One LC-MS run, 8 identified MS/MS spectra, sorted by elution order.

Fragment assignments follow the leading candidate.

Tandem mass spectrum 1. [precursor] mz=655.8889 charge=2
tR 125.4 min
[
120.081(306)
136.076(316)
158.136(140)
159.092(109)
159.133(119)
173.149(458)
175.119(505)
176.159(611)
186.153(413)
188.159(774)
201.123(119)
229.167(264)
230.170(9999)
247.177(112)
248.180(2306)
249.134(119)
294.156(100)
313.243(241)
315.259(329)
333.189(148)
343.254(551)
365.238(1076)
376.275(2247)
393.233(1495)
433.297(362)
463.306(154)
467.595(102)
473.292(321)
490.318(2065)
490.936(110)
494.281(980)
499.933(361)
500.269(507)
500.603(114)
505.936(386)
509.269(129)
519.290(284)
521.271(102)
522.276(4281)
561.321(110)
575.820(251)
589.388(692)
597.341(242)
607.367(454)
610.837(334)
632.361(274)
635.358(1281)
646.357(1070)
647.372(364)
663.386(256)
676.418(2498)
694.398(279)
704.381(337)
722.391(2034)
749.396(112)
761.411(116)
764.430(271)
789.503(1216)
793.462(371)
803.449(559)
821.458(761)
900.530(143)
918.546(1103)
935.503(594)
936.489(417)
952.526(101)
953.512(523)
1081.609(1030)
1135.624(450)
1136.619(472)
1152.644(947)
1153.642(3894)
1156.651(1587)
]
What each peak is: y1 +K(tmt) at 376.275 | y2 +N at 490.318 | y3 +V at 589.388 | y4 +S at 676.418 | y5 +I at 789.503 | y6 +Q(deam) at 918.546 | b1 +(tmt)-Y at 393.233 | b2 +Q(deam) at 522.276 | b3 +I at 635.358 | b4 +S at 722.391 | b5 +V at 821.458 | b6 +N at 935.503 | y2-NH3 at 473.292 | y6-H2O at 900.530 | b4-H2O at 704.381 | b5-H2O at 803.449 | a1 at 365.238 | a2 at 494.281 | a3 at 607.367 | a4 at 694.398 | a5 at 793.462 | precursor-NH3^2+ at 647.372 | int IS at 201.123 | imm(Y) at 136.076 | tag ion at 230.170
Proposed sequence: (tmt)-YQ(deam)ISVNK(tmt)
Conf.: secure
Close rivals: n/a
PTMs: a TMT 6/10/11-plex tag on the N-terminus, deamidation on Q2 and a TMT 6/10/11-plex tag on K7
Theoretical neutral mass: 1309.7647 Da
Explained intensity: 61%
Cleavages seen: 6 of 6
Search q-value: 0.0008
From protein: Fibrinogen beta chain (FGB, P02675)
Location: 368-374

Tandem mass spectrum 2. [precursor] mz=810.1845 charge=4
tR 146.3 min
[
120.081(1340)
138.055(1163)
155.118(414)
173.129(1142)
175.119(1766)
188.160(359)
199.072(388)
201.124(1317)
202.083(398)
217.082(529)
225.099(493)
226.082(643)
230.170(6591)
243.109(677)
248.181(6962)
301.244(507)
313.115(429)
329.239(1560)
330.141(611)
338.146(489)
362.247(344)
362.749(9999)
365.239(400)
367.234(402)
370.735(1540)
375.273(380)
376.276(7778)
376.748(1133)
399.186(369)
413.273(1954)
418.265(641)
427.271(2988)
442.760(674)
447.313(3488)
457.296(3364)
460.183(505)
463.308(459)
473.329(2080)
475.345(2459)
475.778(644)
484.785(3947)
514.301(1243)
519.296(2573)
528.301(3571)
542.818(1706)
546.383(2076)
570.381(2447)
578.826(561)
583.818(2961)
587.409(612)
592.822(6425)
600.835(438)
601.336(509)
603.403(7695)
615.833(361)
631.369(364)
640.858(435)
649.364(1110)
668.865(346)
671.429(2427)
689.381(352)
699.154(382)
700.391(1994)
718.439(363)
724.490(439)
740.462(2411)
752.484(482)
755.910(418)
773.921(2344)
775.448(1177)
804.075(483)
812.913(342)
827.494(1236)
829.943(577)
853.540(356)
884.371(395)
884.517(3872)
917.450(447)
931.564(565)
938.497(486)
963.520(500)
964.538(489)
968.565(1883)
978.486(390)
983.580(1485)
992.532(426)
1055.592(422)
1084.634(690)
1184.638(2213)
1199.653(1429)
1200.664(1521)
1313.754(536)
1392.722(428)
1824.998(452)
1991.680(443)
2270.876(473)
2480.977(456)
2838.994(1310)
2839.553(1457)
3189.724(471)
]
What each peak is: y1 +K(tmt) at 376.276 | y2 +V at 475.345 | y3 +A at 546.383 | y4 +G at 603.403 | y5 +H at 740.462 | y5^2+ at 370.735 | y6 +S at 827.494 | y7 +G at 884.517 | y7^2+ at 442.760 | y8 +V at 983.580 | y9 +T at 1084.634 | y9^2+ at 542.818 | y10 +D at 1199.653 | y12^2+ +SI at 700.391 | y13^2+ +F at 773.921 | y16^2+ +SNQ at 938.497 | b1 +(tmt)-V at 329.239 | b2 +Q at 457.296 | b3 +L at 570.381 | b5-CH4SO at 752.484 | b6-CH4SO at 853.540 | b7-CH4SO at 968.565 | b8-CH4SO at 1055.592 | b9-CH4SO at 1184.638 | a1 at 301.244 | int SNQ at 330.141 | imm(F) at 120.081 | tag ion at 230.170 | y10 13C at 1200.664
Proposed sequence: (tmt)-VQLM(ox)VTDSELSNQFSIDTVGSHGAVK(tmt) via the M+1 peak
Conf.: probable
Close rivals: n/a
PTMs: a TMT 6/10/11-plex tag on the N-terminus, oxidation on M4 and a TMT 6/10/11-plex tag on K26
Theoretical neutral mass: 3235.6800 Da
Explained intensity: 43%
Cleavages seen: 16 of 25
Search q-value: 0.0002
From protein: Intermembrane lipid transfer protein VPS13A (VPS13A, Q96RL7)
Location: 2259-2284

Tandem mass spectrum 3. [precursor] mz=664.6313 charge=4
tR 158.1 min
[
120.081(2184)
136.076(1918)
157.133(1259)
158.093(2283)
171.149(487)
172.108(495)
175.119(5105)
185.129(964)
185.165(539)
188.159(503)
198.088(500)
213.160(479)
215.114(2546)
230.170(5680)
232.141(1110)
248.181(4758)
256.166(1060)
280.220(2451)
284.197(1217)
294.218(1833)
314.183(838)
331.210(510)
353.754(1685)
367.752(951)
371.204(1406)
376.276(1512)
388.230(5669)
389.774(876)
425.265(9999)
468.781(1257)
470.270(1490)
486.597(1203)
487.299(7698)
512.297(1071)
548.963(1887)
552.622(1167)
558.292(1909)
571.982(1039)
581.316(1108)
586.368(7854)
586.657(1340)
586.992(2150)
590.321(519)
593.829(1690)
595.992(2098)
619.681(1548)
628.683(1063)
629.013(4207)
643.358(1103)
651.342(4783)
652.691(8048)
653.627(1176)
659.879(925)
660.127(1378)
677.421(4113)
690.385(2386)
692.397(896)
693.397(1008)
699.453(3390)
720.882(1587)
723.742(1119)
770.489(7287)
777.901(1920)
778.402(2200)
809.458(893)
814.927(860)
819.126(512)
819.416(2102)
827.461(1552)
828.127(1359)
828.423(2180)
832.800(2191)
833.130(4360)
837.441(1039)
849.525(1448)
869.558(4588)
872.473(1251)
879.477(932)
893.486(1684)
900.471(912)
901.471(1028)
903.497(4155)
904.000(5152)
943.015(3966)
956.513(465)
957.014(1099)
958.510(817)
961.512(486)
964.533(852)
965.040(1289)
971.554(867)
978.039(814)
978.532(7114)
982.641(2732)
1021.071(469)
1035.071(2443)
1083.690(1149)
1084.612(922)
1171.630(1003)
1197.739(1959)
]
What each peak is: y1 +R at 175.119 | y2 +G at 232.141 | y3 +V at 331.210 | y4 +G at 388.230 | y5 +V at 487.299 | y6 +V at 586.368 | y7 +I at 699.453 | y8 +A at 770.489 | y9 +V at 869.558 | y10 +L at 982.641 | y11 +T at 1083.690 | y12 +N at 1197.739 | y13^2+ +R at 677.421 | y17^2+ at 903.497 | b1^2+ +(tmt)-K(tmt) at 294.218 | b2^2+ +F at 367.752 | b3 +D at 849.525 | b3^2+ at 425.265 | b4^2+ +S at 468.781 | b5^2+ +S at 512.297 | b6^2+ +Y at 593.829 | b7^2+ +D at 651.342 | b8^3+ +R at 486.597 | b10^3+ +NT at 558.292 | b11^2+ +L at 893.486 | b11^3+ at 595.992 | b12^2+ +V at 943.015 | b12^3+ at 629.013 | b13^2+ +A at 978.532 | b13^3+ at 652.691 | b14^2+ +I at 1035.071 | b14^3+ at 690.385 | b15^2+ +V at 1084.612 | b19^3+ at 827.461 | y1-NH3 at 158.093 | y2-NH3 at 215.114 | y3-NH3 at 314.183 | y4-NH3 at 371.204 | y5-NH3 at 470.270 | b8-NH3^2+ at 720.882 | b9-NH3^2+ at 777.901 | b10-NH3^2+ at 828.423 | precursor-H2O^4+ at 659.879 | precursor-NH3^4+ at 660.127 | int AI-CO at 157.133 | int AI at 185.129 | int LV-CO at 185.165 | int LV at 213.160 | int VVG at 256.166 | int LVA at 284.197 | imm(F) at 120.081 | imm(Y) at 136.076 | tag ion at 230.170 | b9-NH3^2+ 13C at 778.402 | y17^2+ 13C at 904.000
Proposed sequence: (tmt)-K(tmt)FDSSYDRNTLVAIVVGVGR via the M+1 peak
Conf.: secure
Close rivals: n/a
PTMs: a TMT 6/10/11-plex tag on the N-terminus and a TMT 6/10/11-plex tag on K1
Theoretical neutral mass: 2653.4957 Da
Explained intensity: 74%
Cleavages seen: 19 of 19
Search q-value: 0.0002
From protein: Peptidyl-prolyl cis-trans isomerase FKBP10 (FKBP10, Q96AY3)
Location: 78-97

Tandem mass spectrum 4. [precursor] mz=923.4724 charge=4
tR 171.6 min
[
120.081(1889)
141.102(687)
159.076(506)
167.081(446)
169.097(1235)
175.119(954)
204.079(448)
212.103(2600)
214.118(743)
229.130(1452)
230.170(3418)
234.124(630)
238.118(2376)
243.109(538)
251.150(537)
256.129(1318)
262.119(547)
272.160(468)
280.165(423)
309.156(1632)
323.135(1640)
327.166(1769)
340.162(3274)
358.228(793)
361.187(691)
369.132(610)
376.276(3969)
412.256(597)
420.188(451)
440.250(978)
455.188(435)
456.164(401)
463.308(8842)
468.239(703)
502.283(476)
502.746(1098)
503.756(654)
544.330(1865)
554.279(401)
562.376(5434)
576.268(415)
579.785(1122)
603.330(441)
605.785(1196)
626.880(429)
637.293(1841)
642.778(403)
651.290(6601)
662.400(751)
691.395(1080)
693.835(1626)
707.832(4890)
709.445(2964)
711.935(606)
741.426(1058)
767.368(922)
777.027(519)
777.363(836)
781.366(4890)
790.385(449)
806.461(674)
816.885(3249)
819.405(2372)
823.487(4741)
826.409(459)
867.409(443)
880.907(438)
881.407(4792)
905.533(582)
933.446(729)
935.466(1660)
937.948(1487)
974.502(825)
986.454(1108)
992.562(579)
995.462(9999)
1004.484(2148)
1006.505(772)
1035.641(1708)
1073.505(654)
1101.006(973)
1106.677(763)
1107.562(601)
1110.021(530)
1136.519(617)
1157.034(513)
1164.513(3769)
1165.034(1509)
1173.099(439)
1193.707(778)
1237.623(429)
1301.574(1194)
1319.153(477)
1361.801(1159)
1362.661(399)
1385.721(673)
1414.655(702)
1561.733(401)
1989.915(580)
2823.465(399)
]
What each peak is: y1 +K(tmt) at 376.276 | y2 +S at 463.308 | y3 +V at 562.376 | y4 +F at 709.445 | y5 +N at 823.487 | y7 +IV at 1035.641 | y8 +A at 1106.677 | y9 +S at 1193.707 | y11 +PA at 1361.801 | b1 +(tmt)-Q at 358.228 | b3 +GS at 502.283 | b4 +T at 603.330 | b6 +TD at 819.405 | b7 +N at 933.446 | b8 +A at 1004.484 | b9 +C(cam) at 1164.513 | b10 +H at 1301.574 | b10^2+ at 651.290 | b11 +L at 1414.655 | b11^2+ at 707.832 | b12 +F at 1561.733 | b12^2+ at 781.366 | b13^2+ +A at 816.885 | b14^2+ +E at 881.407 | b15^2+ +L at 937.948 | b16 +D at 1989.915 | b16^2+ at 995.462 | b18^2+ +PN at 1101.006 | b19^2+ +Q at 1165.034 | y5-NH3 at 806.461 | y6-NH3 at 905.533 | b10-NH3^2+ at 642.778 | b16-H2O^2+ at 986.454 | a9 at 1136.519 | int PA-CO at 141.102 | int AS at 159.076 | int PA at 169.097 | int PN at 212.103 | int VN at 214.118 | int NF-CO at 234.124 | int PAS-H2O at 238.118 | int NQ at 243.109 | int HL at 251.150 | int PAS at 256.129 | int NF at 262.119 | int SAI at 272.160 | int PASA at 327.166 | int PNQ at 340.162 | int VNF at 361.187 | int AC(cam)H at 369.132 | int PASAI at 440.250 | int DPNQ at 455.188 | imm(F) at 120.081 | tag ion at 230.170
Proposed sequence: (tmt)-QGSTTDNAC(cam)HLFAELDPNQPASAIVNFVSK(tmt) via the M+1 peak
Conf.: secure
Close rivals: n/a
PTMs: a TMT 6/10/11-plex tag on the N-terminus, carbamidomethylation on C9 and a TMT 6/10/11-plex tag on K30
Theoretical neutral mass: 3688.8561 Da
Explained intensity: 75%
Cleavages seen: 24 of 29
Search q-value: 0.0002
From protein: Tensin-1 (TNS1, Q9HBL0)
Location: 1801-1830

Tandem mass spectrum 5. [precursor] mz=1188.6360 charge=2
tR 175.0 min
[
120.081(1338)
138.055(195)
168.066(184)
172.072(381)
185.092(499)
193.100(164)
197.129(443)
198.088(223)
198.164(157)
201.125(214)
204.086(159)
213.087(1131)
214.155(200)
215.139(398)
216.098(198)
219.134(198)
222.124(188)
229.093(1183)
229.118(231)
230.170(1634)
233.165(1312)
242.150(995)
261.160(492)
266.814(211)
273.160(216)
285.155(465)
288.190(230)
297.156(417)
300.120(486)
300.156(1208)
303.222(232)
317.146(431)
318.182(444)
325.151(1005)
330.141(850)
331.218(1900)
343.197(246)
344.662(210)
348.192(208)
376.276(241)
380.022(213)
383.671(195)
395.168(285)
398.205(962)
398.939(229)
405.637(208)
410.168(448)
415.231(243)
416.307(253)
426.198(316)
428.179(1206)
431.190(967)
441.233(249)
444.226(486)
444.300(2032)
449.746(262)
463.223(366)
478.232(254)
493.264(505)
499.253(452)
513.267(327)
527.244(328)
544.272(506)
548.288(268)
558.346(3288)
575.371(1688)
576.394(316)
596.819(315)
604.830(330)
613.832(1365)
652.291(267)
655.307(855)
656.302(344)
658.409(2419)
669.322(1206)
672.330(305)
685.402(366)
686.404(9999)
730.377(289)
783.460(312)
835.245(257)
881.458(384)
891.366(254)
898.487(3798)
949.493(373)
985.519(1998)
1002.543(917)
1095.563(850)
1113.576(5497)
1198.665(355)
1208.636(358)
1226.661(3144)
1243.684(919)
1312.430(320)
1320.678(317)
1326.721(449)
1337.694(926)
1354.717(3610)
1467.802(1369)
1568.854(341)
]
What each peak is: y2 +LS at 219.134 | b1 +(tmt)-T at 331.218 | b2 +L at 444.300 | b3 +N at 558.346 | b4 +Q at 686.404 | b5 +P at 783.460 | b6 +D at 898.487 | b7 +S at 985.519 | b8 +Q at 1113.576 | b9 +L at 1226.661 | b10 +Q at 1354.717 | b11 +L at 1467.802 | b12 +T at 1568.854 | y2-H2O at 201.125 | y3-H2O at 348.192 | b6-NH3 at 881.458 | b8-H2O at 1095.563 | b9-H2O at 1208.636 | b10-NH3 at 1337.694 | a1 at 303.222 | a2 at 416.307 | a4 at 658.409 | a9 at 1198.665 | a10 at 1326.721 | int GN at 172.072 | int PD-CO at 185.092 | int LT-H2O at 197.129 | int SQ-H2O at 198.088 | int PD at 213.087 | int QL-CO at 214.155 | int LT at 215.139 | int SQ at 216.098 | int GNG at 229.093 | int LF-CO at 233.165 | int QL at 242.150 | int LF at 261.160 | int NGL at 285.155 | int PDS at 300.120 | int GLF at 318.182 | int TGNG at 330.141 | int QLT at 343.197 | int QPDS at 428.179 | int PDSQLQ at 669.322 | imm(F) at 120.081 | tag ion at 230.170
Proposed sequence: (tmt)-TLNQPDSQLQLTTGNGLFLS
Conf.: secure
Close rivals: n/a
PTMs: a TMT 6/10/11-plex tag on the N-terminus
Theoretical neutral mass: 2375.2535 Da
Explained intensity: 72%
Cleavages seen: 13 of 19
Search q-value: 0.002
From protein: Alpha-1-antitrypsin (SERPINA1, P01009)
Location: 126-145

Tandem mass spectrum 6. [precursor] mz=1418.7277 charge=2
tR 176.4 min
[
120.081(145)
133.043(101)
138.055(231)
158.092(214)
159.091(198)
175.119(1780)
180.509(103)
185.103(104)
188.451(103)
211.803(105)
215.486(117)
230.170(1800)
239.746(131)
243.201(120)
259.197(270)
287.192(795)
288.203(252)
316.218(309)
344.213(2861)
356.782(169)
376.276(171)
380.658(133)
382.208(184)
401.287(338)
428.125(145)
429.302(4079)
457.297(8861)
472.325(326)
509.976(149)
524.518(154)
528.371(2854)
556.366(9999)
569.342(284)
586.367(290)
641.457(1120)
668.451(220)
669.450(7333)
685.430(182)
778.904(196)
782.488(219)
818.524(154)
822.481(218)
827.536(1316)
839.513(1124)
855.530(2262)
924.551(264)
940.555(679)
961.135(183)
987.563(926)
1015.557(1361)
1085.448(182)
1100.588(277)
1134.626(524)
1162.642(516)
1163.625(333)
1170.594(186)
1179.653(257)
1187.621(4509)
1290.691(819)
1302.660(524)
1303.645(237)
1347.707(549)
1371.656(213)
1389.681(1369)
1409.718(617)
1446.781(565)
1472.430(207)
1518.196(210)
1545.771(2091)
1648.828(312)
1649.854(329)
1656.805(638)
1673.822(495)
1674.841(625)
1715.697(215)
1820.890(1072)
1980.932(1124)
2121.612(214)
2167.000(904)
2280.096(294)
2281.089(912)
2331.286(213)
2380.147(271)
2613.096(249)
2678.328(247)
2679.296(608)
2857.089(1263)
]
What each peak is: y1 +R at 175.119 | y2 +I at 288.203 | y3 +L at 401.287 | y4 +A at 472.325 | y5 +N at 586.367 | y6 +V at 685.430 | y7 +P at 782.488 | y8 +G at 839.513 | y9 +T at 940.555 | y10 +C(cam) at 1100.588 | y11 +S at 1187.621 | y13 +SD at 1389.681 | y15 +GV at 1545.771 | y16 +Q at 1673.822 | y17 +F at 1820.890 | y18 +C(cam) at 1980.932 | y19 +W at 2167.000 | y20 +L at 2280.096 | b1 +(tmt)-G at 287.192 | b2 +G at 344.213 | b3 +L at 457.297 | b4 +V at 556.366 | b5 +L at 669.450 | b6 +W at 855.530 | b7 +C(cam) at 1015.557 | b9 +FQ at 1290.691 | b10 +G at 1347.707 | b11 +V at 1446.781 | b13 +SD at 1648.828 | y1-NH3 at 158.092 | y5-NH3 at 569.342 | y8-NH3 at 822.481 | y11-NH3 at 1170.594 | y16-NH3 at 1656.805 | a1 at 259.197 | a2 at 316.218 | a3 at 429.302 | a4 at 528.371 | a5 at 641.457 | a6 at 827.536 | a7 at 987.563 | precursor-NH3^2+ at 1409.718 | int PVNA at 382.208 | imm(F) at 120.081 | imm(C(cam)) at 133.043 | imm(W) at 159.091 | tag ion at 230.170 | y20 13C at 2281.089
Proposed sequence: (tmt)-GGLVLWC(cam)FQGVSDSC(cam)TGPVNALIR via the M+1 peak
Conf.: secure
Close rivals: n/a
PTMs: a TMT 6/10/11-plex tag on the N-terminus, carbamidomethylation on C7 and carbamidomethylation on C15
Theoretical neutral mass: 2834.4410 Da
Explained intensity: 87%
Cleavages seen: 22 of 23
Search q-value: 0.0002
From protein: Signal recognition particle receptor subunit alpha (SRPRA, P08240)
Location: 11-34

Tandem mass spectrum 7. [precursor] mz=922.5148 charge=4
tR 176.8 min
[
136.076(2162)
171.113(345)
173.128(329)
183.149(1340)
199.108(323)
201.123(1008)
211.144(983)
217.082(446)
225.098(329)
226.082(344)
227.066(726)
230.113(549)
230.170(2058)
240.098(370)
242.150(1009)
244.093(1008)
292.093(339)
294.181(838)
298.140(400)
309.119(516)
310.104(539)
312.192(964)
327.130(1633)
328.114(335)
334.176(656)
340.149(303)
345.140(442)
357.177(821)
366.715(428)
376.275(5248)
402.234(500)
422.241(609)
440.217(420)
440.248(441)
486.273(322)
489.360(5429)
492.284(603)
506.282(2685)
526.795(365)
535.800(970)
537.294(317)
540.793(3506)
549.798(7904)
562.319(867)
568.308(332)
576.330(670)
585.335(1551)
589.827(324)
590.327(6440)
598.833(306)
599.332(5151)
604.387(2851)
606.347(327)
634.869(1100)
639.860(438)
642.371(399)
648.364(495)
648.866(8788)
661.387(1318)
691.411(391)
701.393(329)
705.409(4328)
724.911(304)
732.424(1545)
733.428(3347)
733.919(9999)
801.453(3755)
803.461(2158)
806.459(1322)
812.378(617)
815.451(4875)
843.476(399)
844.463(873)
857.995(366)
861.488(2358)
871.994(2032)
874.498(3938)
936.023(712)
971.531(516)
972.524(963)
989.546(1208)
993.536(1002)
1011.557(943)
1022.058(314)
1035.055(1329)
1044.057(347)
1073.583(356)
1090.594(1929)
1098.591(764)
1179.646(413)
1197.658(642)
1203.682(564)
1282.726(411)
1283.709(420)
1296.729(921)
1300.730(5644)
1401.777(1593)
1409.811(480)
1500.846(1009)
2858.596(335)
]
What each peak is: y1 +K(tmt) at 376.275 | y2 +I at 489.360 | y3 +D at 604.387 | y4 +E at 733.428 | y5 +Q at 861.488 | y6 +Q at 989.546 | y7 +T at 1090.594 | y8 +L at 1203.682 | y9 +P at 1300.730 | y10 +T at 1401.777 | y10^2+ at 701.393 | y11 +V at 1500.846 | y15^2+ at 972.524 | b3 +(tmt)-FNA at 562.319 | b4 +V at 661.387 | b5 +A at 732.424 | b6 +A at 803.461 | b7 +A at 874.498 | b8 +H at 1011.557 | b8^2+ at 506.282 | b9 +S at 1098.591 | b9^2+ at 549.798 | b10 +V at 1197.658 | b10^2+ at 599.332 | b11 +V at 1296.729 | b11^2+ at 648.866 | b12 +L at 1409.811 | b12^2+ at 705.409 | b13^2+ +G at 733.919 | b14^2+ +Y at 815.451 | b15^2+ +L at 871.994 | b16^2+ +Q at 936.023 | b17^2+ +D at 993.536 | b18^2+ +T at 1044.057 | y3-NH3^2+ at 294.181 | y5-H2O at 843.476 | y5-NH3 at 844.463 | y5-H2O^2+ at 422.241 | y6-H2O at 971.531 | y6-H2O^2+ at 486.273 | y9-H2O at 1282.726 | y9-NH3 at 1283.709 | b9-H2O^2+ at 540.793 | b10-H2O at 1179.646 | b10-H2O^2+ at 590.327 | b11-H2O^2+ at 639.860 | b13-H2O^2+ at 724.911 | b18-H2O^2+ at 1035.055 | int AV at 171.113 | int TV-CO at 173.128 | int PL-CO at 183.149 | int TP at 199.108 | int TV at 201.123 | int PL at 211.144 | int DT at 217.082 | int HS at 225.098 | int TQ at 230.113 | int LQ at 242.150 | int QD at 244.093 | int TPL at 312.192 | int QDT-H2O at 327.130 | int LGY at 334.176 | int QDT at 345.140 | int LQD at 357.177 | int PLTQ at 440.248 | int PLTQQ at 568.308 | imm(Y) at 136.076 | tag ion at 230.170
Proposed sequence: (tmt)-FNAVAAAHSVVLGYLQDTVVTPLTQQEDIK(tmt) via the M+1 peak
Conf.: secure
Close rivals: n/a
PTMs: a TMT 6/10/11-plex tag on the N-terminus and a TMT 6/10/11-plex tag on K30
Theoretical neutral mass: 3685.0133 Da
Explained intensity: 86%
Cleavages seen: 27 of 29
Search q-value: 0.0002
From protein: Exocyst complex component 4 (EXOC4, Q96A65)
Location: 349-378

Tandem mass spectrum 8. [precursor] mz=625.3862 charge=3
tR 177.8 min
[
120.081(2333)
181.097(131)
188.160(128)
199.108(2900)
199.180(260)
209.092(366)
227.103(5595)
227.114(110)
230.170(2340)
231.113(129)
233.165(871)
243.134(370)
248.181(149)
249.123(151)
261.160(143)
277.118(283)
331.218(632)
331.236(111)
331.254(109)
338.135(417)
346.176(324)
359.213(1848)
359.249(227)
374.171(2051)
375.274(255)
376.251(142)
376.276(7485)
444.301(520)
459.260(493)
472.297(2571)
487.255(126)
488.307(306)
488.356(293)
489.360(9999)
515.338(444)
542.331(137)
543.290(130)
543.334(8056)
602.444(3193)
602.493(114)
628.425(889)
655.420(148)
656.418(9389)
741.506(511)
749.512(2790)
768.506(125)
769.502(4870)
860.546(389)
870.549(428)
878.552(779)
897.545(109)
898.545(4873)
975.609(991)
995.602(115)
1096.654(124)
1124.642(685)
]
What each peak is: y1 +K(tmt) at 376.276 | y2 +L at 489.360 | y3 +I at 602.444 | y4 +F at 749.512 | y5 +E at 878.552 | y6 +P at 975.609 | y6^2+ at 488.307 | b1 +(tmt)-E at 359.213 | b2 +L at 472.297 | b3 +A at 543.334 | b4 +L at 656.418 | b5 +L at 769.502 | b6 +E at 898.545 | b7 +P at 995.602 | b8 +E at 1124.642 | y1-NH3 at 359.249 | y5-H2O at 860.546 | a1 at 331.218 | a2 at 444.301 | a3 at 515.338 | a4 at 628.425 | a5 at 741.506 | a6 at 870.549 | int EP-CO at 199.108 | int EP-H2O at 209.092 | int EP at 227.103 | int FI-CO at 233.165 | int LE at 243.134 | int EF-CO at 249.123 | int FI at 261.160 | int EF at 277.118 | int PEF at 374.171 | int PEFI at 487.255 | imm(F) at 120.081 | tag ion at 230.170
Proposed sequence: (tmt)-ELALLEPEFILK(tmt) via the M+1 peak
Conf.: secure
Close rivals: n/a
PTMs: a TMT 6/10/11-plex tag on the N-terminus and a TMT 6/10/11-plex tag on K12
Theoretical neutral mass: 1872.1378 Da
Explained intensity: 95%
Cleavages seen: 11 of 11
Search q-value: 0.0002
From protein: Telomerase protein component 1 (TEP1, Q99973)
Location: 279-290

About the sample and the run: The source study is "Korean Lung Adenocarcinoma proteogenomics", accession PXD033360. Sample source (organism): Homo sapiens. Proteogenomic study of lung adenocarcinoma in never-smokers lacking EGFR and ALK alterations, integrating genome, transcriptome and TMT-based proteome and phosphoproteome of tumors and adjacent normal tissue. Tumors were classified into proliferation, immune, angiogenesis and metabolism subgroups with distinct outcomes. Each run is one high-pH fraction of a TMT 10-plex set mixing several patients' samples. Sample details: material: lung tissue; clinical group: never-smoker lung adenocarcinoma without EGFR or ALK alteration; extract: tryptic peptides, high-pH reversed-phase fraction, global proteome; fraction: 23. Digested with trypsin. Fragmentation was carried out by HCD, with Q Exactive as the instrument.